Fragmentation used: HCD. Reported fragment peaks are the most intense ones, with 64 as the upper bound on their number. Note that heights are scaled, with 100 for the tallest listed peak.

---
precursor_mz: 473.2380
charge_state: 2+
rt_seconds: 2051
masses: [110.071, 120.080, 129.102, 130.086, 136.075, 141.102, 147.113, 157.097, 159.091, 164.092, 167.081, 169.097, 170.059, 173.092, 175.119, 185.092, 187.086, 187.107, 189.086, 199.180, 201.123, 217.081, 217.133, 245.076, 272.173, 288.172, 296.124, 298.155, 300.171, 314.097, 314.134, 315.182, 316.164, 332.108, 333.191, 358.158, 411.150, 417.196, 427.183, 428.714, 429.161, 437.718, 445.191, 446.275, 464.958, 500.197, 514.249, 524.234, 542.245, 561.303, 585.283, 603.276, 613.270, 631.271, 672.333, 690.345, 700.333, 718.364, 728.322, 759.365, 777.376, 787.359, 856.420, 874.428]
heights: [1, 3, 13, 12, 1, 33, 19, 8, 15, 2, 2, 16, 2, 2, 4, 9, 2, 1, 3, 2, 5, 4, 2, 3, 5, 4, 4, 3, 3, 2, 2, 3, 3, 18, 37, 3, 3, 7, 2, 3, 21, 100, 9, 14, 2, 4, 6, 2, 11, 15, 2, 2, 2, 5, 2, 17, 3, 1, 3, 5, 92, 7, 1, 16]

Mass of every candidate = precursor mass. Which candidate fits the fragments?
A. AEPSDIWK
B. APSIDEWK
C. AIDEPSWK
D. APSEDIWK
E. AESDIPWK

Candidate D: APSEDIWK.

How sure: very high
Annotation: {"147.113": "y1", "333.191": "y2", "446.275": "y3", "561.303": "y4", "690.345": "y5", "777.376": "y6", "874.428": "y7", "437.718": "y7++", "169.097": "b2", "500.197": "b5", "129.102": "y1-H2O", "130.086": "y1-NH3", "315.182": "y2-H2O", "316.164": "y2-NH3", "672.333": "y5-H2O", "759.365": "y6-H2O", "856.420": "y7-H2O", "428.714": "y7-H2O++", "141.102": "a2", "157.097": "int PS-CO", "167.081": "int PS-H2O", "185.092": "int PS", "189.086": "int SE-CO", "217.081": "int SE", "245.076": "int ED", "272.173": "int IW-CO", "296.124": "int PSE-H2O", "300.171": "int IW", "314.097": "int SED-H2O", "314.134": "int PSE", "332.108": "int SED", "358.158": "int EDI", "429.161": "int PSED", "445.191": "int SEDI", "542.245": "int PSEDI", "728.322": "int PSEDIW", "159.091": "imm(W)"}